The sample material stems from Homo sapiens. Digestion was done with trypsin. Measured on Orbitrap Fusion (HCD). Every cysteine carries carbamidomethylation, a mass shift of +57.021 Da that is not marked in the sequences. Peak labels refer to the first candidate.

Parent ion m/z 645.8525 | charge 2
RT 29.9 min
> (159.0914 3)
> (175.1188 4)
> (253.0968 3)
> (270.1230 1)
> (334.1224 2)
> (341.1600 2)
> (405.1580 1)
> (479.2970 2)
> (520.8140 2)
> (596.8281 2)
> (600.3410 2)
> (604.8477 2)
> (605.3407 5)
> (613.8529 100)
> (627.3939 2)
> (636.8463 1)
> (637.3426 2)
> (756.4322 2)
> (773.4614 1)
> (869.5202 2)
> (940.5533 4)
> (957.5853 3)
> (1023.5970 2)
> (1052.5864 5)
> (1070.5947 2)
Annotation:
175.1188 → y1
773.4614 → y6
957.5853 → y8
479.2970 → y8²⁺
334.1224 → b2
405.1580 → b3
627.3939 → y5-NH3
756.4322 → y6-NH3
869.5202 → y7-NH3
940.5533 → y8-NH3
270.1230 → b2-CH4SO
341.1600 → b3-CH4SO
1052.5864 → b9-CH4SO
613.8529 → prec-CH4SO²⁺
636.8463 → prec-H2O²⁺
637.3426 → prec-NH3²⁺
159.0914 → immonium W
Ranking:
#1 WM[Oxidation]ALESILRR: 20%
#2 W[Oxidation]MALESILRR: 15%
These differ only in where the modification sits.
Observed mass: 1289.690 Da